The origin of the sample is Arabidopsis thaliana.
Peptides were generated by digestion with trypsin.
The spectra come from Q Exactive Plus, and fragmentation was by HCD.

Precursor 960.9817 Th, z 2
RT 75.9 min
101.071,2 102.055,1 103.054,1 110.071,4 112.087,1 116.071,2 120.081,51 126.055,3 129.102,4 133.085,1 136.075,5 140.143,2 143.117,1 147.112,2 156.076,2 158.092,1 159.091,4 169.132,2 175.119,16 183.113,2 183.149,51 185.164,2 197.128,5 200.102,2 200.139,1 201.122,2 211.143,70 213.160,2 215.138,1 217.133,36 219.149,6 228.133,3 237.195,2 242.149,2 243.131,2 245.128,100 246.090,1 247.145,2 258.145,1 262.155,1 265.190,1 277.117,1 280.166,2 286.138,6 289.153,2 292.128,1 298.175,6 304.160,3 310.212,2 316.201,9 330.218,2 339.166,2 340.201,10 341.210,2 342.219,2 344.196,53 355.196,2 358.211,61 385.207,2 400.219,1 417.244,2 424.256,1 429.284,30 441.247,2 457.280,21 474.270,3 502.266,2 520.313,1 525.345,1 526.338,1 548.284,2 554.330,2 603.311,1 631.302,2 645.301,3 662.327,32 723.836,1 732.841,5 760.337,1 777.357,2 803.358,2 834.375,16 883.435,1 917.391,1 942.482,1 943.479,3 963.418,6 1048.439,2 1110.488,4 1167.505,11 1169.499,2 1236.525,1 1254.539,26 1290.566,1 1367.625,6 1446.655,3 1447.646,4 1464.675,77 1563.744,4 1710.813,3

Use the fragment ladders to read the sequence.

The precursor is at m/z 960.9817, its charge is 2+, and its neutral mass is 1919.949 Da.

y series (read from the C-terminus; start 19.018, water plus a proton):
y1 175.119: +156.101 = R
y2 304.160: +129.041 = E
y3 417.244: +113.084 = L/I
y4 548.284: +131.040 = M
y5 662.327: +114.043 = N
y6 777.357: +115.030 = D
y7 834.375: +57.018 = G
y8 963.418: +129.043 = E
y9 1110.488: +147.070 = F
y10 1167.505: +57.017 = G
y11 1254.539: +87.034 = S
y12 1367.625: +113.086 = L/I
y13 1464.675: +97.050 = P
y14 1563.744: +99.069 = V
y15 1710.813: +147.069 = F
End of the y ladder to MH+: 210.14 = possibly L/I + P

The b series is read from the N-terminus and starts from a proton (1.007):
b2 211.143: +210.136 = possibly L/I + P
b3 358.211: +147.068 = F
b4 457.280: +99.069 = V
b5 554.330: +97.050 = P

What the steps support is [gap 210.136]FVPLSGFEGDNMLER; they leave the rest open. L stands for leucine or isoleucine, which have the same mass.

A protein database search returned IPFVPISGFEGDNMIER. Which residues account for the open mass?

210.136 = IP (calculated 210.137)
Calculated mass 1919.945 Da; observed 1919.949 Da.

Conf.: near certain
What each peak is:
* 102.055 = imm(E)
* 112.087 = imm(R-NH3)
* 120.081 = imm(F)
* 158.092 = y1-NH3
* 169.132 = internal-VP-CO
* 175.119 = y1
* 183.113 = internal-IS-H2O
* 183.149 = a2
* 197.128 = internal-VP
* 201.122 = internal-IS
* 211.143 = b2
* 215.138 = internal-IE-CO
* 217.133 = internal-PF-CO
* 219.149 = internal-FV-CO
* 243.131 = internal-IE
* 245.128 = internal-PF
* 246.090 = internal-NM
* 247.145 = internal-FV
* 258.145 = internal-ISG
* 277.117 = internal-FE
* 280.166 = internal-PIS-H2O
* 292.128 = internal-SGF
* 298.175 = internal-PIS
* 304.160 = y2
* 310.212 = internal-VPI
* 330.218 = a3
* 340.201 = b3-H2O
* 344.196 = internal-PFV
* 355.196 = internal-PISG
* 358.211 = b3
* 400.219 = y3-NH3
* 417.244 = y3
* 429.284 = a4
* 441.247 = internal-PFVP
* 457.280 = b4
* 502.266 = internal-PISGF
* 526.338 = a5
* 548.284 = y4
* 554.330 = b5
* 645.301 = y5-NH3
* 662.327 = y5
* 723.836 = y13-H2O 2+
* 732.841 = y13 2+
* 777.357 = y6
* 834.375 = y7
* 963.418 = y8
* 1110.488 = y9
* 1167.505 = y10
* 1236.525 = y11-H2O
* 1254.539 = y11
* 1367.625 = y12
* 1446.655 = y13-H2O
* 1447.646 = y13-NH3
* 1464.675 = y13
* 1563.744 = y14
* 1710.813 = y15